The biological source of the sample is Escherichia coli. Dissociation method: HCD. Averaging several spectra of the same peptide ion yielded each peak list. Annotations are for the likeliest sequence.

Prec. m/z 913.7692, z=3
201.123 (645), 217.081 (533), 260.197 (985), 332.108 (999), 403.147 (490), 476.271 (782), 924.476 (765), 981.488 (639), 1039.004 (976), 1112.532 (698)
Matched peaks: 260.197 y2, 476.271 y4, 981.488 y17^2+, 1039.004 y18^2+, 1112.532 y19^2+, 201.123 b2, 217.081 SE internal, 332.108 SED internal, 403.147 SEDA internal
Best hit: LSEDAFDDQC[Carbamidomethyl]TGANPRYPLISELK
How sure: fairly confident
Modified residues: carbamidomethylation on C10; Protein match: Bifunctional aldehyde-alcohol dehydrogenase AdhE (adhE, P0A9Q7); Location: 832-855; Stretches of unproven order: L1-S2, E3-A5, D8-I20, S21-E22, L23-K24